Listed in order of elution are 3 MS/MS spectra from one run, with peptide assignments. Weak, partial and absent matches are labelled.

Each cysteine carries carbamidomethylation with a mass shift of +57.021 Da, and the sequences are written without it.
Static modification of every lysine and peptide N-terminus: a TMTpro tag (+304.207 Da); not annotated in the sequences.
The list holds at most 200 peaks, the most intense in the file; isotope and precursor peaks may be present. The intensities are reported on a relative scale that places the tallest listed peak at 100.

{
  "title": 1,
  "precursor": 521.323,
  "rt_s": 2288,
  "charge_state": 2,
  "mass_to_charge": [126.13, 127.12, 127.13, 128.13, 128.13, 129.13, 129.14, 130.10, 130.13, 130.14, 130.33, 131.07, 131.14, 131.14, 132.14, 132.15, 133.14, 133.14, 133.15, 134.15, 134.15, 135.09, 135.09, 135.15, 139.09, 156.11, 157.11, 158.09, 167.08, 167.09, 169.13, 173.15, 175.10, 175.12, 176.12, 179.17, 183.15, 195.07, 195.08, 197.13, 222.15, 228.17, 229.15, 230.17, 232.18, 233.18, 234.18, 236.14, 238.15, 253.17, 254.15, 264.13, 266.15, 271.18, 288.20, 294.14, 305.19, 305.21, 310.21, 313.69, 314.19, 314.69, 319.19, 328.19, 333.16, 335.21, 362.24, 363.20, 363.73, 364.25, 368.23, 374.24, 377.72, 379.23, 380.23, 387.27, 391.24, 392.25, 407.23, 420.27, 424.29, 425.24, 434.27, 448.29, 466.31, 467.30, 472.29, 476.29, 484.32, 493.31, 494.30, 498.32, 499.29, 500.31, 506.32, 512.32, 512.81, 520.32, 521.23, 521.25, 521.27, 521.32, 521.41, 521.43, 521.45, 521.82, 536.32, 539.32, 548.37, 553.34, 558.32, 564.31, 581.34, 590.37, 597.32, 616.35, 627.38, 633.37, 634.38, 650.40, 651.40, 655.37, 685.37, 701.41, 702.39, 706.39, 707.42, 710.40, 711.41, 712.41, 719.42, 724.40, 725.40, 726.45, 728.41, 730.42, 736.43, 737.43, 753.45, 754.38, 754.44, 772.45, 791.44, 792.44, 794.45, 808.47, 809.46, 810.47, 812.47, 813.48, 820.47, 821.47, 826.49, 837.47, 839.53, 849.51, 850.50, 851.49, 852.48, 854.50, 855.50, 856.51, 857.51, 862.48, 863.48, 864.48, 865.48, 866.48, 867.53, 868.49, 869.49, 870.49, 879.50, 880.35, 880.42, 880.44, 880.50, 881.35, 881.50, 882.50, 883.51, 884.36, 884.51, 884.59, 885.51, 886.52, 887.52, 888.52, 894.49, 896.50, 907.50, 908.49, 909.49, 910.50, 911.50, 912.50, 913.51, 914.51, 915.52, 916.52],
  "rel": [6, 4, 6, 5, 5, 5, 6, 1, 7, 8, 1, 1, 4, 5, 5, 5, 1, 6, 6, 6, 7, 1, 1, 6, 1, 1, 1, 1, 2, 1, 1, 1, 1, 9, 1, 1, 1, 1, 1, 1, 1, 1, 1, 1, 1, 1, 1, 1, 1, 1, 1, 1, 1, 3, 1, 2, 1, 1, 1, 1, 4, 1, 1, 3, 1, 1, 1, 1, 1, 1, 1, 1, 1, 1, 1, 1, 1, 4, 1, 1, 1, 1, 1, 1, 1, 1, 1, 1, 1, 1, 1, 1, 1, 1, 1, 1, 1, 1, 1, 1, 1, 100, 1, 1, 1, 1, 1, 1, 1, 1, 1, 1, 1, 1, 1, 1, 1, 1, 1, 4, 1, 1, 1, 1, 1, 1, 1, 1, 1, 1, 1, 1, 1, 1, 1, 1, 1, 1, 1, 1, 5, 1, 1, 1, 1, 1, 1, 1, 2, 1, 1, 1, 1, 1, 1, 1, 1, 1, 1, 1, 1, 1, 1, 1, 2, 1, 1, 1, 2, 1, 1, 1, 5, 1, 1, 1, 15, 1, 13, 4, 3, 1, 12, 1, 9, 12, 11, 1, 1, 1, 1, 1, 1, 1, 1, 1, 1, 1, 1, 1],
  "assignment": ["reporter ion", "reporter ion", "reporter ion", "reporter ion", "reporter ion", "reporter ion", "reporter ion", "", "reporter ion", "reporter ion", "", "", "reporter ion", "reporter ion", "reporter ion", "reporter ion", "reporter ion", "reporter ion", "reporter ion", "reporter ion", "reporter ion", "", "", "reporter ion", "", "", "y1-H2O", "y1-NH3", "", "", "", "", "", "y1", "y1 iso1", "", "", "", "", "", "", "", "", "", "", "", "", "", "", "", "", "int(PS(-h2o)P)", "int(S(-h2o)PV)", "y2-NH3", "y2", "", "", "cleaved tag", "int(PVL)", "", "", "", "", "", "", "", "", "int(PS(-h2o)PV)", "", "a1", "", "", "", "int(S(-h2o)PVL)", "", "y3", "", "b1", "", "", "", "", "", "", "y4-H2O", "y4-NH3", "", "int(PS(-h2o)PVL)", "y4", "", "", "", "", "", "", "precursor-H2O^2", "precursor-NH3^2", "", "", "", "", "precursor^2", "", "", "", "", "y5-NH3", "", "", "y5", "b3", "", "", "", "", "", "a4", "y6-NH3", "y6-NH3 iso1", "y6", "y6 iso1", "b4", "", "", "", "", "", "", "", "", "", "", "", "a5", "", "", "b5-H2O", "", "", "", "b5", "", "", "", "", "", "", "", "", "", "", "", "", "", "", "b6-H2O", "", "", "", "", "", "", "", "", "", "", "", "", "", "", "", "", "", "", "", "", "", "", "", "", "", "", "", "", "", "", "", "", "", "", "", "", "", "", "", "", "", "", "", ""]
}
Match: SPS(-h2o)PVLR (confidence 90%)
Calculated monoisotopic mass: 1040.6303 Da

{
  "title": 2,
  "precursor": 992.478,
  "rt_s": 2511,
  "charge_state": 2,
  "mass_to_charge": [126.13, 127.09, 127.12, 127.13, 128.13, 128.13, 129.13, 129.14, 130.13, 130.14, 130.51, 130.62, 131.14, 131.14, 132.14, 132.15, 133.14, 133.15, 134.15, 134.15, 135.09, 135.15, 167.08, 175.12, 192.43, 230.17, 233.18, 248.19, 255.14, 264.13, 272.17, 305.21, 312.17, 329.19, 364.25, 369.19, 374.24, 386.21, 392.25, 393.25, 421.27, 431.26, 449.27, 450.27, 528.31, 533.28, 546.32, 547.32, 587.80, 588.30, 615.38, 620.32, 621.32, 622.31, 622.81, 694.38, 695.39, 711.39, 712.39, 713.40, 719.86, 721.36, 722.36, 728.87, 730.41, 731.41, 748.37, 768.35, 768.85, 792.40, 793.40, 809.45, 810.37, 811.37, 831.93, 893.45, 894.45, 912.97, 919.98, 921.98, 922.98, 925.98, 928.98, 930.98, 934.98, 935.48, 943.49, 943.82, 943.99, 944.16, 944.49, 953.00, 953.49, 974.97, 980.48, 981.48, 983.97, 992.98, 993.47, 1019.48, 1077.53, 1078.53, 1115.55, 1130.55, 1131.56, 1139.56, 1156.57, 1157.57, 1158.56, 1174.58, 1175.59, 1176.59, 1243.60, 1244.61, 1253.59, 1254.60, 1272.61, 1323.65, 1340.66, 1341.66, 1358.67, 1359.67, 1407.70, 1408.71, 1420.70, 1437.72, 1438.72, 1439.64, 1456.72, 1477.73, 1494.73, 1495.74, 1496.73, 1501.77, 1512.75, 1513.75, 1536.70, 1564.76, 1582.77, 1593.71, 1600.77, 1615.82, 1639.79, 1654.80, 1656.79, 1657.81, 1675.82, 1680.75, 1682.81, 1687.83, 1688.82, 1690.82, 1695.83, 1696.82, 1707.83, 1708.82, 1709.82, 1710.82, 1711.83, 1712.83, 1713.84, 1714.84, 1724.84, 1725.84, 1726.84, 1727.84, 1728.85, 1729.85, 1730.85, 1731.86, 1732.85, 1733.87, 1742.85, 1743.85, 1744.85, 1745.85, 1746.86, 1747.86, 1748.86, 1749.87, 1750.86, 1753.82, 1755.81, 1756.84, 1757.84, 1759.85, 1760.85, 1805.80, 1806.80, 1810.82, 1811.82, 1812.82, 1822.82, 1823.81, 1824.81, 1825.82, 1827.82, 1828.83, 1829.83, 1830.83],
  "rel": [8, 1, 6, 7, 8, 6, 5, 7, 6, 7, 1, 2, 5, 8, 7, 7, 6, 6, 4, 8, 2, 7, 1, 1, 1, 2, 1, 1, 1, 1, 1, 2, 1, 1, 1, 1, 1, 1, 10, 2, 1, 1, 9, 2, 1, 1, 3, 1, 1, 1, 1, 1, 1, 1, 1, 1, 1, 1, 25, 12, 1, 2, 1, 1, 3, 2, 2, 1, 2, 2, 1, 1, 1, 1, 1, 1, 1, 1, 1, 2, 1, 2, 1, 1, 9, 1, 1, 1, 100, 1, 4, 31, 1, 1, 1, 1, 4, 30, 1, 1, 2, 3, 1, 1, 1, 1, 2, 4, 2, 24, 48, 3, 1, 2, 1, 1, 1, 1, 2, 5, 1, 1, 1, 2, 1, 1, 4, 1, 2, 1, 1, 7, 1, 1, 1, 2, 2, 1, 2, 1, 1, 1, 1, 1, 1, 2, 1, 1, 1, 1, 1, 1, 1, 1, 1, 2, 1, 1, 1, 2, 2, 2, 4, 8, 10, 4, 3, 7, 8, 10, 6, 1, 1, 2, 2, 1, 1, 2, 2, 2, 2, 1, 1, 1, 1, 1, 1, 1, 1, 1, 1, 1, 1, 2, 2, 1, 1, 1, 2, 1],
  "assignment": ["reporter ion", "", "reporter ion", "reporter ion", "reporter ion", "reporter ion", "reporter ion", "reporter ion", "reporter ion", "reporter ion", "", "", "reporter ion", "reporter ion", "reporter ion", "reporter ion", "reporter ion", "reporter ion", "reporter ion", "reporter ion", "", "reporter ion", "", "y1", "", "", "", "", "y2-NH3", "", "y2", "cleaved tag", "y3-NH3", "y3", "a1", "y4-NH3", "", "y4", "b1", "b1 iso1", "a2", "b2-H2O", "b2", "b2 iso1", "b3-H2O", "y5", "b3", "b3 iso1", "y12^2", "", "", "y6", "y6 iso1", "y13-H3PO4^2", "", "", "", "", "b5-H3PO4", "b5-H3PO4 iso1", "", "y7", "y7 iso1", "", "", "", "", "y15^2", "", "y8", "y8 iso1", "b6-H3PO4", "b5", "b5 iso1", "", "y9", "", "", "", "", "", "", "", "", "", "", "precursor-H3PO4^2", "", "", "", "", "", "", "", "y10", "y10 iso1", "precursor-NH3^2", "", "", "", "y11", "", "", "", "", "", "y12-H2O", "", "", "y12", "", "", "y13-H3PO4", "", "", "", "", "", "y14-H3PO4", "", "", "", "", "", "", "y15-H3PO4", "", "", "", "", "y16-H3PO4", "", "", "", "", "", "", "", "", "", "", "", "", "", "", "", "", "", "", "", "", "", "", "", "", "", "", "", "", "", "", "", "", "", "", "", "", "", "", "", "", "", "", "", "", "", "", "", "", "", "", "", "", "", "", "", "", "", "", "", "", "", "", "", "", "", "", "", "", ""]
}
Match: SGPPS(ph)PPSTATSFGGPR (confidence 99%)
Calculated monoisotopic mass: 1982.9424 Da

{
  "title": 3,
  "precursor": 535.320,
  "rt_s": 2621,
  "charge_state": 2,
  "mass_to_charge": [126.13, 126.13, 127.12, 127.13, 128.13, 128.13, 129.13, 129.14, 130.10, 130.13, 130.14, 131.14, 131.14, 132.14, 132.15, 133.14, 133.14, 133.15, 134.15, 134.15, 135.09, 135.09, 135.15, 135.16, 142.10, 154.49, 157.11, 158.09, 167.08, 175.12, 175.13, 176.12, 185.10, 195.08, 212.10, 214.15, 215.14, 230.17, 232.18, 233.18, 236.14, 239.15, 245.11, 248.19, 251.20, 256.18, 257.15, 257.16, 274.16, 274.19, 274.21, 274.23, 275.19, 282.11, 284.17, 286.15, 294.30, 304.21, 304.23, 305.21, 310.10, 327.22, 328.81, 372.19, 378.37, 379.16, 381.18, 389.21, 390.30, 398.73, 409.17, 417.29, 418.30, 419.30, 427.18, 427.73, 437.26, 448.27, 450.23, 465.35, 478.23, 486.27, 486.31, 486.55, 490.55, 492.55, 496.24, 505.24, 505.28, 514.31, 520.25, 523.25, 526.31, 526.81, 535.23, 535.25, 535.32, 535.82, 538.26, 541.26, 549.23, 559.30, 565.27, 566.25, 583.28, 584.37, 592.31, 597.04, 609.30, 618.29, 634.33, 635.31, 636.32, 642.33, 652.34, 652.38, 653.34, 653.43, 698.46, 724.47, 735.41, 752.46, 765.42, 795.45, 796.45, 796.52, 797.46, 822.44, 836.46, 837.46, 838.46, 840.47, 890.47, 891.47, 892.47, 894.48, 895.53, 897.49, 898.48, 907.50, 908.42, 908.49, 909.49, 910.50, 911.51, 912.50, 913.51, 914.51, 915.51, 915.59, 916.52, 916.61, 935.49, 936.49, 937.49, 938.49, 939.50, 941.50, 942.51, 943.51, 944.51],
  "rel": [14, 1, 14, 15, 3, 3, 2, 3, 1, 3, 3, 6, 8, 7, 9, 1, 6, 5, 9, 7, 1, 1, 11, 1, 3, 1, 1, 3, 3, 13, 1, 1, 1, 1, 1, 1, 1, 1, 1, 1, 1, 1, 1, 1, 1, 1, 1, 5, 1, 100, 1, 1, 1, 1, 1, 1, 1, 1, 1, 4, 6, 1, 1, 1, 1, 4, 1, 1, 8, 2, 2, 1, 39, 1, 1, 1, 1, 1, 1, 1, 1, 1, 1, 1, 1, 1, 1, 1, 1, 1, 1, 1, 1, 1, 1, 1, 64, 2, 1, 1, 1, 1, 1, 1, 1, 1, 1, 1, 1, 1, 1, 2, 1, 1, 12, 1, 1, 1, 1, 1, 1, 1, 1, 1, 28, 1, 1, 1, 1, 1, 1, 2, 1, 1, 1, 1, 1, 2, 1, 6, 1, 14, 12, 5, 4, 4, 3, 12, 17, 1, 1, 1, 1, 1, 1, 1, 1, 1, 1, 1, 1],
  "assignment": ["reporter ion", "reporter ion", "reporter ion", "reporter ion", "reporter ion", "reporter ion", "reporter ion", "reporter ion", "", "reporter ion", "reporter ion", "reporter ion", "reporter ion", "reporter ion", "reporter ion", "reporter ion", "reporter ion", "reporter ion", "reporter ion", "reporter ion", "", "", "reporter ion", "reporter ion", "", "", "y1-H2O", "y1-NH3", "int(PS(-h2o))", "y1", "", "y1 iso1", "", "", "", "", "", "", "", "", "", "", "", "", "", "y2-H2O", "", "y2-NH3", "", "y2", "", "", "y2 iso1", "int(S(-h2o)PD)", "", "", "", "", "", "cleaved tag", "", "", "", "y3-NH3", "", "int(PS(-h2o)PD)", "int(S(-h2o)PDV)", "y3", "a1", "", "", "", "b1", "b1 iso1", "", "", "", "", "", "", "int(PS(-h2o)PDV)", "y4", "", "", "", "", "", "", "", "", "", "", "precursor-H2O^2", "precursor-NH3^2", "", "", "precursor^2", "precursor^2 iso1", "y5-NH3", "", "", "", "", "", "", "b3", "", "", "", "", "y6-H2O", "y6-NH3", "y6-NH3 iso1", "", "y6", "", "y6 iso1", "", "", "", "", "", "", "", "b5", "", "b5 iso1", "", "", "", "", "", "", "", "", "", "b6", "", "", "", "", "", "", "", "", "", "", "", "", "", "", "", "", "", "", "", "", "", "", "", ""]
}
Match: LPS(-h2o)PDVR (confidence 80%) or LPSPD(-h2o)VR (confidence 10%)
Too few site-determining ions to place the modification firmly.

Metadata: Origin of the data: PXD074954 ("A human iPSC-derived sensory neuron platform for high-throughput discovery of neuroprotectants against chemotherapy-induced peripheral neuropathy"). Origin (species): Homo sapiens. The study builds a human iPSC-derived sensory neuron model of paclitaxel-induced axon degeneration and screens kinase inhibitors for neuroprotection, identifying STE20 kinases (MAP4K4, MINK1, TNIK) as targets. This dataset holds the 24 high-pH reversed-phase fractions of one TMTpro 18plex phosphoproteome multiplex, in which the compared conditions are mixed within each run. Conditions of this sample: run type: fraction series; extract: Fe-NTA phosphopeptide enrichment; fraction: 14. Proteins were digested with trypsin. MS/MS on Orbitrap Ascend, fragmentation by HCD.